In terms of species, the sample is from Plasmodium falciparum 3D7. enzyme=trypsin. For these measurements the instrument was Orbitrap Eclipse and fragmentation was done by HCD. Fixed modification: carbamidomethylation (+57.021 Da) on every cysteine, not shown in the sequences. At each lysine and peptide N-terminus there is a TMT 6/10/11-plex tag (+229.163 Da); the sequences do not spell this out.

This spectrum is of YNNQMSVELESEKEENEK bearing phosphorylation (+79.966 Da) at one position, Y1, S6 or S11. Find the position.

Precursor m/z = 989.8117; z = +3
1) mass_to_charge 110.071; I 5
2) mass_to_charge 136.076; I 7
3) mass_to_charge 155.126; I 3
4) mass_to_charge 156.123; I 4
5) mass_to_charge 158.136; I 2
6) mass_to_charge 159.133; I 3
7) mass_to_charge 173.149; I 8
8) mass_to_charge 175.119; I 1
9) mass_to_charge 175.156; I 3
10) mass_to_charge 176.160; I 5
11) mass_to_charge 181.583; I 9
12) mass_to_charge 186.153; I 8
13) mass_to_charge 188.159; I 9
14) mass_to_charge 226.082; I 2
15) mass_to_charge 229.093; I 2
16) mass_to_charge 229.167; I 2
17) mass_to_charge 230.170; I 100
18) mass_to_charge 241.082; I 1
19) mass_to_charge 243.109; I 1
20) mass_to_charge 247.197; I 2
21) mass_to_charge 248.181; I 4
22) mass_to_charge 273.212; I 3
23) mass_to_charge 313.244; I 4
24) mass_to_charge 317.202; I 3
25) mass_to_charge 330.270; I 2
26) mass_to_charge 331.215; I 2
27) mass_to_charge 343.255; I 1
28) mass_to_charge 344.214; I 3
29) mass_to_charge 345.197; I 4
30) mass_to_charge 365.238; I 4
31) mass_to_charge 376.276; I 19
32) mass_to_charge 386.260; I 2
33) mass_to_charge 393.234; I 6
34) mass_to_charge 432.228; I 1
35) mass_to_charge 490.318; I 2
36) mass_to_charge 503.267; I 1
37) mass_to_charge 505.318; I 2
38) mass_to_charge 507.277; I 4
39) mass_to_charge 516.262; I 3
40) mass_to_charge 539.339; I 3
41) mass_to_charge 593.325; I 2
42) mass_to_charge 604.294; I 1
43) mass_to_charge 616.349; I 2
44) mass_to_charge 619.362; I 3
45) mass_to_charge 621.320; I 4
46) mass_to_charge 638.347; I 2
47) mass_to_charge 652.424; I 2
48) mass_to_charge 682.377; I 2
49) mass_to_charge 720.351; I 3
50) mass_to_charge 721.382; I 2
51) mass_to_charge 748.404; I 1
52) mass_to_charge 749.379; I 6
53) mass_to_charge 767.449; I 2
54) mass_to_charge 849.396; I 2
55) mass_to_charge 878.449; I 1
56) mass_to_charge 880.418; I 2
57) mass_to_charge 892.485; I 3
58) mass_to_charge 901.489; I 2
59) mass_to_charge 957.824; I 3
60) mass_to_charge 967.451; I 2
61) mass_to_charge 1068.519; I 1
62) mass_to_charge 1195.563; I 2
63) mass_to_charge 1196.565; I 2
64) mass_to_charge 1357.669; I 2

Site assignment: S11 (YNNQMSVELES[+79.9663]EKEENEK). On the basis of b6 at 967.451 and b8 at 1195.563, the site that fits is S11, not S6. b1 at 393.234, b2 at 507.277 and b4 at 749.379: consistent with S11, not with Y1.

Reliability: 99%
Ions assigned: 136.076 (immonium Y), 230.170 (intact tag), 365.238 (a1), 376.276 (y1), 393.234 (b1), 505.318 (y2), 507.277 (b2), 593.325 (a3), 604.294 (b3-NH3), 616.349 (int. EKE), 619.362 (y3), 621.320 (b3), 682.377 (y7²⁺), 721.382 (a4), 748.404 (y4), 749.379 (b4), 880.418 (b5), 967.451 (b6), 1195.563 (b8), 1196.565 (b8 isotope)